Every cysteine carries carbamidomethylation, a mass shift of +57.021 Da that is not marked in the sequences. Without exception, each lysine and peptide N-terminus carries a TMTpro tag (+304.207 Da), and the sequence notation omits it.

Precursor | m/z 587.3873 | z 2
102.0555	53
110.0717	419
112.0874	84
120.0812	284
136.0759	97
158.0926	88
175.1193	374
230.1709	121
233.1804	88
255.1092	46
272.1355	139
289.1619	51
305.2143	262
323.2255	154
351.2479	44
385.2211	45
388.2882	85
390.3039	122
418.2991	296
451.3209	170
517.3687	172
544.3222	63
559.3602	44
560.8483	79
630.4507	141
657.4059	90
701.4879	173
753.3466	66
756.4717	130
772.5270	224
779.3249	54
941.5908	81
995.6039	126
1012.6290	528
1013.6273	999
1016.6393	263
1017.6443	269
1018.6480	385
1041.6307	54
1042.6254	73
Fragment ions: 112.0874 = Imm-R-NH3; 158.0926 = y1-NH3; 175.1193 = y1; 272.1355 = y2-NH3; 289.1619 = y2; 305.2143 = cleaved tag; 385.2211 = y3-NH3; 390.3039 = a1; 418.2991 = b1; 517.3687 = b2; 544.3222 = y5; 630.4507 = b3; 657.4059 = y6; 701.4879 = b4; 756.4717 = y7; 772.5270 = b5
Interpretation: LVLAALNR - 0.99
Molecular formula: C47[13C]7H97N13[15N]2O13
Calculated monoisotopic mass: 1172.7566 Da
Mass error: +2.9 ppm
Intensity explained: 35%
Backbone bonds with an ion: 7 of 7
Organism: Homo sapiens
Precursor neutral mass: 1172.760 Da
Order not fixed by the main ion series: none

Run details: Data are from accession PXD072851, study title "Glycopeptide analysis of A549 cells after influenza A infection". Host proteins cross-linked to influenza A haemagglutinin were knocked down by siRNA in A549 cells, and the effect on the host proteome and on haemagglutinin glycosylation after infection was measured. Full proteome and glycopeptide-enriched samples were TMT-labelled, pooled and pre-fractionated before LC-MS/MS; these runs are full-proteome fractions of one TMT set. Conditions of this sample: organism: Homo sapiens; influenza A virus; strain: A549; material: cells; fraction: F14. Digestion was done with trypsin. Dissociation method: HCD.